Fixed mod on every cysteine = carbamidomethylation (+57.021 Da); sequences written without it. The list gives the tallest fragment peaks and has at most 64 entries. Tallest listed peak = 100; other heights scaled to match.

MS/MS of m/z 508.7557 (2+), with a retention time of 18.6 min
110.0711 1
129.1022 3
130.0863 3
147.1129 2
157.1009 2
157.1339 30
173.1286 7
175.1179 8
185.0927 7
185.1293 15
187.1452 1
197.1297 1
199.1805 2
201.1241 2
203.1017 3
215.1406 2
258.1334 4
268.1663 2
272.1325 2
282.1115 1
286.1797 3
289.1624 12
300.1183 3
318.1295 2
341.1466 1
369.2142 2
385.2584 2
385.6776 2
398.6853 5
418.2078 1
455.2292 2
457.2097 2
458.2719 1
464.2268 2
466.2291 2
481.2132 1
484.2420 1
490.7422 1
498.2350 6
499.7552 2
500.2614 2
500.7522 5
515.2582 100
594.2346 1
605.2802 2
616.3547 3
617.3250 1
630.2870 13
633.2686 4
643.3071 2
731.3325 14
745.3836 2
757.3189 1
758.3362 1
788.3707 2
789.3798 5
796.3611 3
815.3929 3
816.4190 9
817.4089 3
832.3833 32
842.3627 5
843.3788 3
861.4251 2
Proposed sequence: ALTTDPENR
Estimated confidence: secure, 99%
Mods: none | Mass error: +3.4 ppm | Bond coverage: 7 of 8 | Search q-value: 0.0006 | Residues the ladder does not order: A1-L2
Labelled peaks: 175.1179 y1 | 289.1624 y2 | 418.2078 y3 | 515.2582 y4 | 258.1334 y4^2+ | 630.2870 y5 | 731.3325 y6 | 832.3833 y7 | 185.1293 b2 | 286.1797 b3 | 272.1325 y2-17 | 498.2350 y4-17 | 464.2268 y8-18^2+ | 268.1663 b3-18 | 369.2142 b4-18 | 484.2420 b5-18 | 157.1339 a2 | 499.7552 parent-18^2+ | 185.0927 internal TT-18 | 187.1452 internal LT-28 | 197.1297 internal LT-18 | 203.1017 internal TT | 215.1406 internal LT | 300.1183 internal TTD-18 | 318.1295 internal TTD | 341.1466 internal PEN | 500.2614 parent-18^2+ isotope

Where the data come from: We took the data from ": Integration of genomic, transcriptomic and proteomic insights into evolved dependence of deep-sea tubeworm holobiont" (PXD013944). Trophosome proteins extracted, separated by SDS-PAGE, in-gel trypsin digested; LC-MS/MS on LTQ Orbitrap; Mascot search against host and symbiont databases, emPAI quantitation. Conditions of this sample: organism: Paraescarpia echinospica with endosymbiont; material: trophosome; setting: deep-sea cold seep. Protein digestion was performed with trypsin. Which instrument? LTQ Orbitrap.